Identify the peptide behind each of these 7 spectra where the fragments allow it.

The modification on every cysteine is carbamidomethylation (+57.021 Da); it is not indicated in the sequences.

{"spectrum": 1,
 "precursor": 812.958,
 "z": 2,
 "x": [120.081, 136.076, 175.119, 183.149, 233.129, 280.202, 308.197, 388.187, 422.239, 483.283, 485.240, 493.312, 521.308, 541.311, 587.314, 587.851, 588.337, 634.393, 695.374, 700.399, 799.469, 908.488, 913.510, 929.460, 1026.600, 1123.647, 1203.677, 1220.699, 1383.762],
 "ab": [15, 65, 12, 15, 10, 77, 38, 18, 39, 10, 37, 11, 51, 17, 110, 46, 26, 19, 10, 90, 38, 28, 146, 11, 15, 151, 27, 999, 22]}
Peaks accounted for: 175.119 [y(1)+], 587.314 [y(5)+], 700.399 [y(6)+], 799.469 [y(7)+], 913.510 [y(8)+], 1026.600 [y(9)+], 1123.647 [y(10)+], 1220.699 [y(11)+], 1383.762 [y(12)+], 1203.677 [y(11)-NH3+], 388.187 [b(3)-NH3+], 485.240 [b(4)-NH3+], 695.374 [b(6)-NH3+], 908.488 [b(8)-NH3+], 308.197 [internal-PPI], 422.239 [internal-PPIN], 521.308 [internal-PPINV], 634.393 [internal-PPINVL], 136.076 [imm. Y]
Likeliest peptide: QIYPPINVLPSLS[Formyl]R (tentative) / QIYPPINVLPS[Formyl]LSR (tentative)
The doubt is over which residue is modified.

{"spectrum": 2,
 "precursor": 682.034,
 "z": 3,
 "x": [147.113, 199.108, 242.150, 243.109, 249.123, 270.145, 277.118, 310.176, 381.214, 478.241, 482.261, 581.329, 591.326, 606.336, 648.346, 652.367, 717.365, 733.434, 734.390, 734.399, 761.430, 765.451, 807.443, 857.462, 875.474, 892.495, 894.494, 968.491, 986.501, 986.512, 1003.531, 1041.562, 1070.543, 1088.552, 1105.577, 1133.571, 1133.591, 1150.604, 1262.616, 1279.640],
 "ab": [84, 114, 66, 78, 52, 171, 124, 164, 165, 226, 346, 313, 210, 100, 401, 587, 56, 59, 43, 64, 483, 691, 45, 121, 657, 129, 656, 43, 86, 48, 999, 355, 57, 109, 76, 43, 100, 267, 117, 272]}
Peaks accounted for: 147.113 [y(1)+], 310.176 [y(2)+], 381.214 [y(3)+], 482.261 [y(4)+], 581.329 [y(5)+], 652.367 [y(6)+], 765.451 [y(7)+], 894.494 [y(8)+], 1041.562 [y(9)+], 199.108 [b(2)+], 270.145 [b(3)+], 478.241 [b(5)+], 591.326 [b(6)+], 648.346 [b(7)+], 761.430 [b(8)+], 875.474 [b(9)+], 1003.531 [b(10)+], 1150.604 [b(11)+], 1279.640 [b(12)+], 857.462 [b(9)-H2O+], 986.501 [b(10)-NH3+], 1133.571 [b(11)-NH3+], 1262.616 [b(12)-NH3+], 242.150 [a(3)+], 733.434 [a(8)+], 243.109 [internal-NQ], 249.123 [internal-FE-CO], 277.118 [internal-FE]
Likeliest peptide: [Formyl]-LGAAHLGLNQFELAVTAYK (good)
Molecular formula: C94H146N24O27
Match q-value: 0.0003
Residues whose order the peaks leave open: L1-G2, A4-H5

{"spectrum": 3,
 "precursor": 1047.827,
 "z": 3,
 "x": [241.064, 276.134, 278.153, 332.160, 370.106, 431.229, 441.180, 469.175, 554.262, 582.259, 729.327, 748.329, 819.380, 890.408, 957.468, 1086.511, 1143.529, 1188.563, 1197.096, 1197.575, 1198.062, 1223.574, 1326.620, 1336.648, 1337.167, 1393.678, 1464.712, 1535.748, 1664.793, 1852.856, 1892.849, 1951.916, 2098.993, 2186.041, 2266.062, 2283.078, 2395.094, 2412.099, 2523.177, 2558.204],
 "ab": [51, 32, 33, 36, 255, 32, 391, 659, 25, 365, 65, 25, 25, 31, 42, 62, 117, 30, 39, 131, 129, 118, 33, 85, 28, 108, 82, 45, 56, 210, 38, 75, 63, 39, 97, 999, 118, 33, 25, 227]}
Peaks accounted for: 278.153 [y(2)+], 957.468 [y(8)+], 1086.511 [y(9)+], 1223.574 [y(10)+], 1336.648 [y(11)+], 1393.678 [y(12)+], 1464.712 [y(13)+], 1535.748 [y(14)+], 1664.793 [y(15)+], 1197.575 [y(22)++], 1188.563 [y(22)-H2O++], 2523.177 [y(23)-H2O+], 2266.062 [b(21)-H2O+]
Likeliest peptide: CPEVLFQ[Deamidated]PSLVGM[Oxidation]EAAGIHETTYNSIMK at M+2 (tentative) / CPEVLFQP[Oxidation]SLVGMEAAGIHETTYNSIMK at M+3 (speculative)

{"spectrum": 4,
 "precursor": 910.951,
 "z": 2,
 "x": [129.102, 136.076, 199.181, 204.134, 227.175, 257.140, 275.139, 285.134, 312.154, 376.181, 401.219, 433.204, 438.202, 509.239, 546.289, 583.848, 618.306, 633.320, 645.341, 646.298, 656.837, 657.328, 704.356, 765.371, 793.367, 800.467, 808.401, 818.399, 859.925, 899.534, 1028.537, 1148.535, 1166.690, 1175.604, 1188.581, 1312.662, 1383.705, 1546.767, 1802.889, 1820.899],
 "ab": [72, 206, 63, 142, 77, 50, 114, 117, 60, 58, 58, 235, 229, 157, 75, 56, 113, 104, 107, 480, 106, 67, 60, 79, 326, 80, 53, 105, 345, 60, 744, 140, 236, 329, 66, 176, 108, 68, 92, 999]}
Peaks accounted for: 204.134 [y(2)+], 376.181 [y(4)+], 433.204 [y(5)+], 546.289 [y(6)+], 633.320 [y(7)+], 704.356 [y(8)+], 818.399 [y(9)+], 1028.537 [y(11)+], 1175.604 [y(12)+], 1312.662 [y(13)+], 656.837 [y(13)++], 1383.705 [y(14)+], 1546.767 [y(15)+], 275.139 [b(2)+], 438.202 [b(3)+], 509.239 [b(4)+], 646.298 [b(5)+], 793.367 [b(6)+], 1188.581 [b(10)+], 129.102 [y(1)-H2O+], 765.371 [y(15)-NH3++], 618.306 [a(5)+], 1820.899 [precursor+], 257.140 [internal-HF-CO], 285.134 [internal-HF], 136.076 [imm. Y]
Likeliest peptide: [Formyl]-FVYAHFPINASIGGDGK (good)
Molecular formula: C85H121N21O24
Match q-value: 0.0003
Residues whose order the peaks leave open: F1-V2, P7-I8, G14-D15, G16-K17

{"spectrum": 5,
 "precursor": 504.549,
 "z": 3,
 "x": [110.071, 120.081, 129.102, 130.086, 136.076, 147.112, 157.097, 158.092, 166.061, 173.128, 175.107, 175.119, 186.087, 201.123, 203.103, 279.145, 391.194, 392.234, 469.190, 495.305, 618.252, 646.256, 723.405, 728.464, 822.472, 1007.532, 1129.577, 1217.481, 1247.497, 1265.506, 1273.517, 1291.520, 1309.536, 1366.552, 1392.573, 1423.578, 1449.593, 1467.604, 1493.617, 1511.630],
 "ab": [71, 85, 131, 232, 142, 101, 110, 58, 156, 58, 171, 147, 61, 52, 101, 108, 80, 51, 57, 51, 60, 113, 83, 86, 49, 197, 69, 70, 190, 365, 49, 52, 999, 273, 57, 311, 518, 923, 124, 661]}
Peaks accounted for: -
Likeliest peptide: no confident match

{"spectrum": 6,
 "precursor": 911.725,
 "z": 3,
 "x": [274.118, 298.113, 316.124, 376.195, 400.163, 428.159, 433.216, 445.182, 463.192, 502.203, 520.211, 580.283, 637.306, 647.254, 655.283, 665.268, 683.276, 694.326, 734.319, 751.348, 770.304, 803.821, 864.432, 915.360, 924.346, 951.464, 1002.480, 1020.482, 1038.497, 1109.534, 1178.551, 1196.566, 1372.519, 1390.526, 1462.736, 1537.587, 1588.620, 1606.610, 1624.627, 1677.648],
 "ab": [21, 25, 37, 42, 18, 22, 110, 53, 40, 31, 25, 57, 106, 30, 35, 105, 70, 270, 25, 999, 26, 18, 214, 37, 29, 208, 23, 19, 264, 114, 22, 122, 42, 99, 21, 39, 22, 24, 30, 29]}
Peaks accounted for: 376.195 [y(4)+], 433.216 [y(5)+], 580.283 [y(6)+], 637.306 [y(7)+], 694.326 [y(8)+], 751.348 [y(9)+], 864.432 [y(10)+], 951.464 [y(11)+], 1038.497 [y(12)+], 1109.534 [y(13)+], 1196.566 [y(14)+], 316.124 [b(5)+], 463.192 [b(6)+], 520.211 [b(7)+], 683.276 [b(8)+], 770.304 [b(9)+], 1390.526 [b(17)+], 1537.587 [b(18)+], 1624.627 [b(19)+], 734.319 [y(9)-NH3+], 1020.482 [y(12)-H2O+], 1178.551 [y(14)-H2O+], 298.113 [b(5)-H2O+], 445.182 [b(6)-H2O+], 502.203 [b(7)-H2O+], 665.268 [b(8)-H2O+], 915.360 [b(10)-H2O+], 1372.519 [b(17)-H2O+], 1606.610 [b(19)-H2O+], 1677.648 [b(20)-H2O+], 655.283 [a(8)+]
Likeliest peptide: GGGGSFGYSYGGGS[Formyl]GGGFSASSLGGGFGGGSR (fair)

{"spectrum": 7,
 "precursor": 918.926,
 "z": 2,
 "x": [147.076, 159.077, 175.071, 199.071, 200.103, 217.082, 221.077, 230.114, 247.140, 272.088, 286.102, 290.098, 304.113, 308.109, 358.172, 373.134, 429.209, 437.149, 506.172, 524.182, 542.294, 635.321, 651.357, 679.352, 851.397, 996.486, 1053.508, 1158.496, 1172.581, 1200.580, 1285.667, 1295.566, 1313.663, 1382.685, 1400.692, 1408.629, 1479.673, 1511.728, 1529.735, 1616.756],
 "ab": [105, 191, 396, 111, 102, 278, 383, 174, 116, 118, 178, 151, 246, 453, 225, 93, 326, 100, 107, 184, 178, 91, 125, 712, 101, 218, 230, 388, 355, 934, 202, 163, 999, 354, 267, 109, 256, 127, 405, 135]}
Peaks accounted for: 221.077 [y(2)+], 308.109 [y(3)+], 437.149 [y(4)+], 524.182 [y(5)+], 1158.496 [y(11)+], 1408.629 [y(13)+], 1479.673 [y(14)+], 159.077 [b(2)+], 230.114 [b(3)+], 358.172 [b(4)+], 429.209 [b(5)+], 542.294 [b(6)+], 679.352 [b(7)+], 996.486 [b(10)+], 1053.508 [b(11)+], 1200.580 [b(12)+], 1313.663 [b(13)+], 1400.692 [b(14)+], 1529.735 [b(15)+], 1616.756 [b(16)+], 290.098 [y(3)-H2O+], 506.172 [y(5)-H2O+], 1382.685 [b(14)-H2O+], 1511.728 [b(15)-H2O+], 651.357 [a(7)+], 1172.581 [a(12)+], 1285.667 [a(13)+], 147.076 [internal-SS-CO], 175.071 [internal-SS], 199.071 [internal-SE-H2O], 200.103 [internal-AQ], 217.082 [internal-SE], 286.102 [internal-SES-H2O], 304.113 [internal-SES], 635.321 [internal-PGYGFL]
Likeliest peptide: TGAQAIHPGYGFLSESSD (firm)
Molecular formula: C80H117N21O29
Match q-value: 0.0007
Residues whose order the peaks leave open: T1-G2, P8-Y10, S17-D18

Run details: Sample from Arabidopsis thaliana. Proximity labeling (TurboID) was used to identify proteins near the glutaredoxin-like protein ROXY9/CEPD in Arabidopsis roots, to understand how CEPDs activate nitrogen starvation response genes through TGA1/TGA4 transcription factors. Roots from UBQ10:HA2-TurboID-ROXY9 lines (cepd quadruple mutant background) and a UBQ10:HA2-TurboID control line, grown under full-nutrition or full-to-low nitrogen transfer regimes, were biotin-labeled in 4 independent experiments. enzyme=trypsin. What were the spectra measured on? Q Exactive HF. Note that fragments of known charge are reported as if singly charged.